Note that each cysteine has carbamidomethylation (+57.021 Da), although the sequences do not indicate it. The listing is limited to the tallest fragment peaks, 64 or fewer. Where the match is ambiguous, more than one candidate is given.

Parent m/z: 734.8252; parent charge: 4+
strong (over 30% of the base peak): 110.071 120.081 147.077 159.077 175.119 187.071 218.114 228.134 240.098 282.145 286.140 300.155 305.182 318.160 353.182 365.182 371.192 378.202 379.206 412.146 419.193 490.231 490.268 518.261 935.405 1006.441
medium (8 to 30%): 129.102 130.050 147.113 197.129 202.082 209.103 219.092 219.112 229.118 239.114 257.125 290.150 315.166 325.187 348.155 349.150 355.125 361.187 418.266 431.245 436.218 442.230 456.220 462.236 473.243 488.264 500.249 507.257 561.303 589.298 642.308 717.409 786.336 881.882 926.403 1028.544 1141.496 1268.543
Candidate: DAVQQDGFNSLNTAHATENHGTGN(+0.98)HTAQ, weak
Precursor neutral mass: 2935.272 Da
Assigned peaks:
mz,ion
110.071,immonium H
120.081,immonium F
130.050,y1-NH3
147.077,y1
159.077,a2
187.071,b2
218.114,y2
286.140,b3
315.166,internal-NSL
349.150,internal-FNS
456.220,y4
462.236,internal-FNSL
786.336,y8

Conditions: Taxon: Homo sapiens. Sample conditions: clinical group: histologically normal; time: adult; material: frontal cortex; extract: basic reversed-phase peptide fractionation; method: basic reversed-phase fractionation, LTQ Orbitrap Elite; fraction: 20. Precursor fragmentation: HCD.